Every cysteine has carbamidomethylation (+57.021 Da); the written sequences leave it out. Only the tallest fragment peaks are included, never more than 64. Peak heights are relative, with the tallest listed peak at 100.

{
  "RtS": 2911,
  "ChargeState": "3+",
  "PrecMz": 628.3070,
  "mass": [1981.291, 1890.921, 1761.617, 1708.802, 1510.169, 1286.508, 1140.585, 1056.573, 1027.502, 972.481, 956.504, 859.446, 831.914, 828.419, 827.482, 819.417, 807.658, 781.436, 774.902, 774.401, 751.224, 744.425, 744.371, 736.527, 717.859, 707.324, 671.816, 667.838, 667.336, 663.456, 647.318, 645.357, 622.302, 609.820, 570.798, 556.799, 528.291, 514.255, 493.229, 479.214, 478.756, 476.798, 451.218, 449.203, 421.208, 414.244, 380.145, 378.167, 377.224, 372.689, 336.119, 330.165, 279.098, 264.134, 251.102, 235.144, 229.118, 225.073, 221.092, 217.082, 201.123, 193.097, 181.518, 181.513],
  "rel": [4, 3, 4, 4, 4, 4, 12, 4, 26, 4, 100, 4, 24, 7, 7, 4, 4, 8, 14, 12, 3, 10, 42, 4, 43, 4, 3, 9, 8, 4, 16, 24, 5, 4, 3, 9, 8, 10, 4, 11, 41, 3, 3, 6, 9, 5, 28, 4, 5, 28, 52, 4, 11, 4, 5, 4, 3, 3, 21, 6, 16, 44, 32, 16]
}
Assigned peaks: 645.357: y6, 744.425: y7 +V, 859.446: y8 +D, 956.504: y9 +P, 478.756: y9²⁺, 528.291: y10²⁺ +V, 609.820: y11²⁺ +Y, 667.336: y12²⁺ +D, 717.859: y13²⁺ +T, 774.401: y14²⁺ +I, 831.914: y15²⁺ +D, 221.092: b2 +GY, 336.119: b3 +D, 449.203: b4 +I, 193.097: a2, 421.208: a4, 622.302: precursor-H2O³⁺, 201.123: int. DI-CO, 217.082: int. TD, 229.118: int. DI, 251.102: int. YD-CO, 279.098: int. YD, 330.165: int. DIT, 378.167: int. DYV, 380.145: int. TDY, 479.214: int. TDYV, 493.229: int. YDIT, 667.838: y12²⁺ iso1, 774.902: y14²⁺ iso1
Peptide: GYDITDYVPDVPKEGSK
Conf.: almost certain
PTMs: none; Formula: C84H127N19O30; Precursor mass error: -0.2 ppm; Share of listed intensity explained: 64%; Cleavages seen: 10 of 16; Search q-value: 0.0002; Species: Chlamydomonas reinhardtii; Observed mass: 1881.899 Da; Order not shown by the fragments: G1-Y2, P12-K17

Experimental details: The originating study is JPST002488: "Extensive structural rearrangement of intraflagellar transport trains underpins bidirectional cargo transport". The sample comes from Chlamydomonas reinhardtii. Recorded for this sample: strain: CC-4422 (dhc1b-3, mt+); genotype: dhc1b-3 temperature-sensitive dynein-2 heavy chain mutant; material: cilia; treatment: 34 °C for 10 hours, in situ DSSO cross-linking; medium: Tris-acetate-phosphate (TAP); extract: DSSO cross-linked peptides, size exclusion chromatography fraction; fraction: SEC C4. Proteins were subjected to digestion with trypsin. Acquired on Orbitrap Eclipse.